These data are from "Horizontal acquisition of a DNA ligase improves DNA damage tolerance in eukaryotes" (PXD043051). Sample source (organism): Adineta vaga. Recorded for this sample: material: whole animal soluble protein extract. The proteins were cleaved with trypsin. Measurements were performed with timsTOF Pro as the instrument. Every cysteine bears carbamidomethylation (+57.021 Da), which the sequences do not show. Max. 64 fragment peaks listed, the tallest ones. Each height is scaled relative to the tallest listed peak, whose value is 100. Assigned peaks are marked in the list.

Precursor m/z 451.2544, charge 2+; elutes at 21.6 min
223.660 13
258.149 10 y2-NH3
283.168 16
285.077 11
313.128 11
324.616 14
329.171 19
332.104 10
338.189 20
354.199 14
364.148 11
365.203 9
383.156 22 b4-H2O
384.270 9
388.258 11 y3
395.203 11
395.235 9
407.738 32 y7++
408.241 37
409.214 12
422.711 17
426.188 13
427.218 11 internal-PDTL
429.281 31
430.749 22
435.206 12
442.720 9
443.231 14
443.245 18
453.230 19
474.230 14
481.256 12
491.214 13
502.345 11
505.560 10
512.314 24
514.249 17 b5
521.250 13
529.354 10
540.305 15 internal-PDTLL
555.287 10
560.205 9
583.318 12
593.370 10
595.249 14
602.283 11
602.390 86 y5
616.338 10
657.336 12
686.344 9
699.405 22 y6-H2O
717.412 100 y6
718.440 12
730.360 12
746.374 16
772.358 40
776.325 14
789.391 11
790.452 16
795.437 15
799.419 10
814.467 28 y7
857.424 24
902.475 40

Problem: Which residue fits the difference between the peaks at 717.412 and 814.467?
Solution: That is a gap of 97.055, so it matches proline (P) (residue mass 97.053).

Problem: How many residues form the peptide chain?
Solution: 8 residues.

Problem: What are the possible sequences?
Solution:
1. SPDTLLQK: 90%

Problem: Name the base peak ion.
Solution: The peak at m/z 717.412 belongs to y6, i.e. the last 6 residues (DTLLQK), charge 1+.